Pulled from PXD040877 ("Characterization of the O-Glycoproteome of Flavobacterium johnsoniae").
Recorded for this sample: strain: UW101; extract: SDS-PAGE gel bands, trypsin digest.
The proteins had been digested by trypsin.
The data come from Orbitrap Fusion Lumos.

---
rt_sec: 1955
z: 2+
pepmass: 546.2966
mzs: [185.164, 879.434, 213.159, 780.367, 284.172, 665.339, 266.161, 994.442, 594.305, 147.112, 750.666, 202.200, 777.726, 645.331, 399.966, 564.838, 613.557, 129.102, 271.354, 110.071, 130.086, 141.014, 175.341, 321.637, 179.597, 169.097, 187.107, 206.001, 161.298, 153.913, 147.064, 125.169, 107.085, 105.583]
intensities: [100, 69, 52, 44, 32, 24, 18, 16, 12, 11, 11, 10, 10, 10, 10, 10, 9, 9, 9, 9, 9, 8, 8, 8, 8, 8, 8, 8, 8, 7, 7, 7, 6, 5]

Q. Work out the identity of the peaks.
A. H immonium = 110.071, y1-H2O = 129.102, y1-NH3 = 130.086, y1 = 147.112, a2 = 185.164, b2 = 213.159, y2-H2O = 266.161, y2 = 284.172, y4 = 594.305, y5 = 665.339, y6 = 780.367, y7 = 879.434

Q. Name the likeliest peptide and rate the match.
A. VLVDAFYHK (99%)